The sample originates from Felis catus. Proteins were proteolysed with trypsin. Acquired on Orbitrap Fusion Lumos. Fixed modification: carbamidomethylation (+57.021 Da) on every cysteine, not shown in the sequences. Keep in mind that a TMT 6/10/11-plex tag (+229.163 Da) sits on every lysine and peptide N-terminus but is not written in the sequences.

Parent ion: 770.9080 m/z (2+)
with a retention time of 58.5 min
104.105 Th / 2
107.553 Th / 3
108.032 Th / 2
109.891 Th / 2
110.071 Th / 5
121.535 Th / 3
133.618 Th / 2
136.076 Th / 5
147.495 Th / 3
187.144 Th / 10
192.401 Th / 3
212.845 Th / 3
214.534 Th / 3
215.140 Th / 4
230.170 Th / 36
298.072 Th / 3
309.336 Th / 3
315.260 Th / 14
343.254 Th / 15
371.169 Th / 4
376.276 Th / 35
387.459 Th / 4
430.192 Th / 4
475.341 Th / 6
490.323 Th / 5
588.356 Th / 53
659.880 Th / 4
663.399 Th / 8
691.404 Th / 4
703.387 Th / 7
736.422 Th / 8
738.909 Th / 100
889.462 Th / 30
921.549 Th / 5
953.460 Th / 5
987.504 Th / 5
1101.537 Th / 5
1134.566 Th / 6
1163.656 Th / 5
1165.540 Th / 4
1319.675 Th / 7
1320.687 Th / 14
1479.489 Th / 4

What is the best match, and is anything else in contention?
{"IFSNM[+15.9949]DPDK": "firm"}

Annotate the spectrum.
230.170 is cleaved tag | 315.260 is a1 | 343.254 is b1 | 376.276 is y1 | 490.323 is b2 | 588.356 is y3 | 663.399 is a4 | 691.404 is b4 | 703.387 is y4 | 738.909 is precursor-CH4SO²⁺ | 889.462 is b6-CH4SO | 953.460 is b6 | 1101.537 is b8-CH4SO | 1134.566 is y8-CH4SO | 1165.540 is b8

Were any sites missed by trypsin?
Missed sites: 0.

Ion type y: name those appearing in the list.
y1, y3 and y4.

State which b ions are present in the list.
b1, b2, b4, b6 and b8.

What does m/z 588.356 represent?
m/z 588.356: y3, the last 3 residues (PDK), charge 1+.